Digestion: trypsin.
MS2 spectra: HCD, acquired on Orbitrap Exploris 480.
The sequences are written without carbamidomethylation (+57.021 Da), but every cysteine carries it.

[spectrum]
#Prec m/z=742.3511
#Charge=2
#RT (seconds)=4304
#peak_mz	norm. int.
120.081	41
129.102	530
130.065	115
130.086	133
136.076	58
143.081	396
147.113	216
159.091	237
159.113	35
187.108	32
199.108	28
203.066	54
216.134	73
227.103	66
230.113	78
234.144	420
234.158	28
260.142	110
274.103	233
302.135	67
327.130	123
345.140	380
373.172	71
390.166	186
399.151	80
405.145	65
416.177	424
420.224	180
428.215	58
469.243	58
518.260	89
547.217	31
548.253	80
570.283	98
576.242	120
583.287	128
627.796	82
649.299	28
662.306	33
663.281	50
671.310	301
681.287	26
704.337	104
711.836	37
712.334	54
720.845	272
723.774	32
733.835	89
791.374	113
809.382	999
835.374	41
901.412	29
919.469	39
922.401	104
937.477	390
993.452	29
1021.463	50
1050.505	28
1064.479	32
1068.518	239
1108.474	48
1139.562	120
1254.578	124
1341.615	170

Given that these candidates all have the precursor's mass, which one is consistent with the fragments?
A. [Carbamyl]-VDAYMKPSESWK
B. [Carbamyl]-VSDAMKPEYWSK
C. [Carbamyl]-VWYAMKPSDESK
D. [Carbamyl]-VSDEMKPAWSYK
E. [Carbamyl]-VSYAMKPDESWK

Selected: B, [Carbamyl]-VSDAMKPEYWSK. Matched ions (b and y): 6 for A, 22 for B, 6 for C, 12 for D and 9 for E.

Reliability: 90%
Peak annotations: 129.102 = y1-H2O, 130.086 = y1-NH3, 136.076 = immonium Y, 143.081 = b1, 147.113 = y1, 159.091 = immonium W, 199.108 = int. PE-CO, 203.066 = int. SD, 216.134 = y2-H2O, 227.103 = int. PE, 230.113 = b2, 234.144 = y2, 260.142 = int. MK, 274.103 = int. SDA, 327.130 = b3-H2O, 345.140 = b3, 390.166 = int. PEY, 405.145 = int. SDAM, 416.177 = b4, 420.224 = y3, 469.243 = y7++, 518.260 = int. KPEY, 547.217 = b5, 570.283 = y9++, 576.242 = int. PEYW, 583.287 = y4, 627.796 = y10++, 662.306 = y11-H2O++, 663.281 = int. PEYWS, 671.310 = y11++, 712.334 = y5, 733.835 = precursor-NH3++, 791.374 = y6-H2O, 809.382 = y6, 901.412 = b8, 919.469 = y7-H2O, 937.477 = y7, 1050.505 = y8-H2O, 1064.479 = b9, 1068.518 = y8, 1139.562 = y9, 1254.578 = y10, 1341.615 = y11